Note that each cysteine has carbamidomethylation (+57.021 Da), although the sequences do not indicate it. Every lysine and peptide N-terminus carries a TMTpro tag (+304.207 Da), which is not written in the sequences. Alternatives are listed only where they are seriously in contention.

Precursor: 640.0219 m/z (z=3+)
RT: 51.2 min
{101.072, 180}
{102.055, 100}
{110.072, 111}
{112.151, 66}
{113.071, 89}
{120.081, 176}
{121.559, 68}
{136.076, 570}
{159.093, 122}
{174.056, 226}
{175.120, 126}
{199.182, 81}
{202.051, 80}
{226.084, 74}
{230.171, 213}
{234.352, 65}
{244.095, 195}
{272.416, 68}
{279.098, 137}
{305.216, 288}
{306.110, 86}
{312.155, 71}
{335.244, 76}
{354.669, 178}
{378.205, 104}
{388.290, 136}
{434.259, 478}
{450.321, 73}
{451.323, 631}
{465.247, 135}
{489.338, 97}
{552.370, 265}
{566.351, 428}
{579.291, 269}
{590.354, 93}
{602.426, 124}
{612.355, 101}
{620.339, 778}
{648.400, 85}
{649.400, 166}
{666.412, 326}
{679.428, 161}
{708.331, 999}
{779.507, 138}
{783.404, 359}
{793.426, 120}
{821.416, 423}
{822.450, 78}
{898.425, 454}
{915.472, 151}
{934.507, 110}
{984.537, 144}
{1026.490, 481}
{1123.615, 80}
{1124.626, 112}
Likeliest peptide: EWYDQLLNTK, 90%
Molecular formula: C76[13C]14H138N16[15N]4O25
Monoisotopic mass: 1917.0493 Da
Error: -2.8 ppm
Matched intensity: 47%
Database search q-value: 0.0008
Observed mass: 1917.044 Da
Annotated peaks: 451.323 y1, 552.370 y2, 666.412 y3, 434.259 b1, 620.339 b2, 783.404 b3, 898.425 b4, 1026.490 b5, 648.400 y3-H2O, 244.095 DQ internal, 279.098 YD internal, 101.072 Q immonium, 102.055 E immonium, 136.076 Y immonium, 159.093 W immonium, 305.216 whole tag

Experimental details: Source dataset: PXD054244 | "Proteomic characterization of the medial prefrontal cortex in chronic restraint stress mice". The sample was obtained from Mus musculus. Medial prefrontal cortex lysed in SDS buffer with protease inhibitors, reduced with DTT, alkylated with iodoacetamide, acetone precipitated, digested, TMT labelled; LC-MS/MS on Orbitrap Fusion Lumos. Experimental condition: material: medial prefrontal cortex. The digesting enzyme was trypsin. Acquired on Orbitrap Fusion Lumos.